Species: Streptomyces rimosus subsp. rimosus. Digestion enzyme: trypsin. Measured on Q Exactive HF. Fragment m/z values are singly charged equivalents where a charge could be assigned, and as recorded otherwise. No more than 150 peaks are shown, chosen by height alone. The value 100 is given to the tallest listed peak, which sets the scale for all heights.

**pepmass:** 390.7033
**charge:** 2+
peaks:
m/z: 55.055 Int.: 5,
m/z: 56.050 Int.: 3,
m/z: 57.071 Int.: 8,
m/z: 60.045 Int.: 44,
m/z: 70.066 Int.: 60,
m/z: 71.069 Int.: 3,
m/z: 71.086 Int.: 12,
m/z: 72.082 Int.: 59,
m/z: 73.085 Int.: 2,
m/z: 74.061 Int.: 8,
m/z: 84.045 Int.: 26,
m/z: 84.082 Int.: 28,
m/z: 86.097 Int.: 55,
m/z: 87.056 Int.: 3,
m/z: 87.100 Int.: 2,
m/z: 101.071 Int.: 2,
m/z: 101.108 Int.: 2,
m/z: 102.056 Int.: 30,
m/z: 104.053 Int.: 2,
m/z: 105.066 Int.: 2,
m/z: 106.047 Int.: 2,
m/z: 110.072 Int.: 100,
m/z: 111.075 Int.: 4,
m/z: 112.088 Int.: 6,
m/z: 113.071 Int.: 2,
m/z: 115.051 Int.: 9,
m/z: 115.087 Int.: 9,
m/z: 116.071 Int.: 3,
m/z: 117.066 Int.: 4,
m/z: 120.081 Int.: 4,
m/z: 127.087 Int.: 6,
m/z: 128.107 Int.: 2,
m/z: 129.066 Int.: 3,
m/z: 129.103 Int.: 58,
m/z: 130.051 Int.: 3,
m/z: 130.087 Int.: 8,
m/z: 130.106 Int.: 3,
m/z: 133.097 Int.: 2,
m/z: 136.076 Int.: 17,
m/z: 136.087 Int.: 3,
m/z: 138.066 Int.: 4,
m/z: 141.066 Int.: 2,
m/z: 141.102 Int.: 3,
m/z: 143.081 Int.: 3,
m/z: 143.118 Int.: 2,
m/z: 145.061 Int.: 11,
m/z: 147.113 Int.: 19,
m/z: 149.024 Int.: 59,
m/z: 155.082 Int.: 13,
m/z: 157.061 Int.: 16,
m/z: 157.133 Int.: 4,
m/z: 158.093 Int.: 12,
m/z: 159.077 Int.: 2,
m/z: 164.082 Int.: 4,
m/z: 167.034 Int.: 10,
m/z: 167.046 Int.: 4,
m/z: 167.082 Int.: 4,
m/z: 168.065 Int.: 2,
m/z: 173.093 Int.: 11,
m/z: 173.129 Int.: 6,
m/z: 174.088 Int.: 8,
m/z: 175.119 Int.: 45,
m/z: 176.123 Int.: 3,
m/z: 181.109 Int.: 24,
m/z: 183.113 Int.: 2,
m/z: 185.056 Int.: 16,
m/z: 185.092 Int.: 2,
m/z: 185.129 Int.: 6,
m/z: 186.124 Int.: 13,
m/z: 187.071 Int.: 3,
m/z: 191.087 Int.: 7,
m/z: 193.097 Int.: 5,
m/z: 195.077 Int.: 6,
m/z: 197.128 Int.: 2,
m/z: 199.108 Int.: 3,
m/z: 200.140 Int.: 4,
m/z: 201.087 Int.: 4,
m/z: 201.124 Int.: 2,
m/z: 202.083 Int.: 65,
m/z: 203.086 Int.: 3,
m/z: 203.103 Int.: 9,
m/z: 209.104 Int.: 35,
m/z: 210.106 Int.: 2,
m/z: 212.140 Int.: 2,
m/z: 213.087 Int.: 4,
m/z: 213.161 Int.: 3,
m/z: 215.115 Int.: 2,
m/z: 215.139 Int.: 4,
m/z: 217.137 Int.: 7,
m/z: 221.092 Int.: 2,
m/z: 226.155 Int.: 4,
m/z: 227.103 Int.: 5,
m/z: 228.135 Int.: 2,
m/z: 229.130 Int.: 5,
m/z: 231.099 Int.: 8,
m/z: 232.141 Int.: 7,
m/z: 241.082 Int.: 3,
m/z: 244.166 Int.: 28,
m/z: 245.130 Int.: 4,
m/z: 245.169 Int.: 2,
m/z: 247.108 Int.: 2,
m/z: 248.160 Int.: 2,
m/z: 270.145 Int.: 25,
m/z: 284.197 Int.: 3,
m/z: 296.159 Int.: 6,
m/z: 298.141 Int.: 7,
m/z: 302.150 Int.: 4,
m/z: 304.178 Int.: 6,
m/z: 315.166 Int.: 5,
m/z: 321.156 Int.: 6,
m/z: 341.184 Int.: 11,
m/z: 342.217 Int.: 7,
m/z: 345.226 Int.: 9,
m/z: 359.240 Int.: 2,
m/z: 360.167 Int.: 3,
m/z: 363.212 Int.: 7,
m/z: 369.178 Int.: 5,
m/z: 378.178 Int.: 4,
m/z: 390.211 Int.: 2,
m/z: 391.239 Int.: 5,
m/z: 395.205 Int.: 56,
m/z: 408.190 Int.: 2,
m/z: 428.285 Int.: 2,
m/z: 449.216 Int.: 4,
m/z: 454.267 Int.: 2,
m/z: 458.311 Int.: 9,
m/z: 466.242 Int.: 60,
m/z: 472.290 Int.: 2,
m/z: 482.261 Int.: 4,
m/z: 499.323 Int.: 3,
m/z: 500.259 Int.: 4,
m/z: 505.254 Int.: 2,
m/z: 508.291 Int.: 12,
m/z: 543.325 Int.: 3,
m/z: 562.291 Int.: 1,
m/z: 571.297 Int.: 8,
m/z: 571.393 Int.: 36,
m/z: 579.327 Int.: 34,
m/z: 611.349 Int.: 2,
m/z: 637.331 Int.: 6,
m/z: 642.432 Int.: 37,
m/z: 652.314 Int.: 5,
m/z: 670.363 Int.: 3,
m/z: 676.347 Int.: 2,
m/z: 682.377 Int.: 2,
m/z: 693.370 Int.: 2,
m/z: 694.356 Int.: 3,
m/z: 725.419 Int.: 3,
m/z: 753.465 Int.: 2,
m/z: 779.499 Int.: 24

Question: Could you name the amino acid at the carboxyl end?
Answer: The residue is arginine (R).

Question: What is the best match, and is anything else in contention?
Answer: SNLAGYR - 85% / something unlisted - 15%

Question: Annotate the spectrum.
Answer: y1+ +R = 175.12, y3+ +GY = 395.21, y4+ +A = 466.24, y5+ +L = 579.33, y6+ +N = 693.37, b2+ +SN = 202.08, b3+ +L = 315.17, y1-NH3+ = 158.09, y2-NH3+ = 321.16, y3-NH3+ = 378.18, y4-NH3+ = 449.22, y6-NH3+ = 676.35, b2-NH3+ = 185.06, b3-NH3+ = 298.14, b4-NH3+ = 369.18, a1+ = 60.05, a2+ = 174.09, imm. L/I = 86.10, imm. N = 87.06, imm. R-NH3 = 112.09, imm. Y = 136.08, imm. L/I isotope = 87.10, y1+ isotope = 176.12, b2+ isotope = 203.09

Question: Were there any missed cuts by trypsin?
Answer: No missed sites.

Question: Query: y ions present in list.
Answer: y1, y3, y4, y5 and y6.

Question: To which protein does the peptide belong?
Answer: LL-diaminopimelate aminotransferase (dapL2, A0ABY3Z430), residues 248 to 254; the same sequence is also encoded elsewhere (other genes: 1).

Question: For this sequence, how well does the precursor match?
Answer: Using the theoretical m/z of 390.7036, one obtains an error of -0.7 ppm.